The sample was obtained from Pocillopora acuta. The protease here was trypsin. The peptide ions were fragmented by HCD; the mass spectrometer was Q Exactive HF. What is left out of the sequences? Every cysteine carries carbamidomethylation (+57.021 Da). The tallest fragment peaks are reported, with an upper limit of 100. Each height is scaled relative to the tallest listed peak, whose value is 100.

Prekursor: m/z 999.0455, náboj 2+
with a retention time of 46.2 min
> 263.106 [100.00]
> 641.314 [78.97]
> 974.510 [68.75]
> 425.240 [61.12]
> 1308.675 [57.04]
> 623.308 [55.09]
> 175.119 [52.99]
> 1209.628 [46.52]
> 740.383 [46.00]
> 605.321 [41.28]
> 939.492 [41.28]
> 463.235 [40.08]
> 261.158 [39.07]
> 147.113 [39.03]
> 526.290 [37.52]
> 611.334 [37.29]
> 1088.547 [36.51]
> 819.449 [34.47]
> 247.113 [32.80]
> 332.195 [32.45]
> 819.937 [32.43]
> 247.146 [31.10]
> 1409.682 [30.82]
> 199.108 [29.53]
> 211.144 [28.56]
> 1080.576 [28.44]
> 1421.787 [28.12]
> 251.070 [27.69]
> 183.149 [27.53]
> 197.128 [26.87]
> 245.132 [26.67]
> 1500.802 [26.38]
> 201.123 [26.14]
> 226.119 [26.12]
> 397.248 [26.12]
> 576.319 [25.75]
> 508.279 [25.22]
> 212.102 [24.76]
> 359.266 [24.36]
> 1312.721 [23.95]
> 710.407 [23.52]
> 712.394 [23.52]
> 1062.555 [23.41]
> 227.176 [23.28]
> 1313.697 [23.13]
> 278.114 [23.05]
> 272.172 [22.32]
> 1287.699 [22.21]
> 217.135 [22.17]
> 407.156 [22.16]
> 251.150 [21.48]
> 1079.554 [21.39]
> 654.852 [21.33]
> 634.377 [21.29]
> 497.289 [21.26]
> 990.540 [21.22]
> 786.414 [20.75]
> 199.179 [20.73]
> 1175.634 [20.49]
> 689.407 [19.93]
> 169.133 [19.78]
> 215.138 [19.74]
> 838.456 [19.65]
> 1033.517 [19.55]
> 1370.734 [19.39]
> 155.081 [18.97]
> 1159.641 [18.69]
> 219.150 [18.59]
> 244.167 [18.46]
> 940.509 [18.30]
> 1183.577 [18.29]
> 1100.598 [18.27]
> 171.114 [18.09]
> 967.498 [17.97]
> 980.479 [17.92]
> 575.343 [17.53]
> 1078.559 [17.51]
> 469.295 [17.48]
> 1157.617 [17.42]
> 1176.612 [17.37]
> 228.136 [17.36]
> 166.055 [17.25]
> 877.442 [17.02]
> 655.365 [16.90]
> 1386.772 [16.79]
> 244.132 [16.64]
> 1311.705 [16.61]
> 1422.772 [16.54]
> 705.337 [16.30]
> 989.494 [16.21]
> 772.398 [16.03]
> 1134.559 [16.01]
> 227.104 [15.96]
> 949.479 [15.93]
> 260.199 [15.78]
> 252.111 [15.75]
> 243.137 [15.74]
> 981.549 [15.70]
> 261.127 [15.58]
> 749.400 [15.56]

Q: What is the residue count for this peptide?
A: Residue count: 17.

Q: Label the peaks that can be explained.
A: 147.113 (y1) | 261.158 (y2) | 332.195 (y3) | 463.235 (y4) | 576.319 (y5) | 689.407 (y6) | 1159.641 (y10) | 1287.699 (y11) | 1386.772 (y12) | 1500.802 (y13) | 819.449 (y14^2) | 247.146 (b2) | 497.289 (b4) | 611.334 (b5) | 710.407 (b6) | 838.456 (b7) | 967.498 (b8) | 1080.576 (b9) | 1209.628 (b10) | 605.321 (b10^2) | 1308.675 (b11) | 654.852 (b11^2) | 1421.787 (b12) | 244.132 (y2-NH3) | 949.479 (b8-H2O) | 1062.555 (b9-H2O) | 219.150 (a2) | 469.295 (a4) | 990.540 (precursor-NH3^2)

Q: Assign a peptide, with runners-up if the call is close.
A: FVIHNVQELEVLLMANK, probability 99%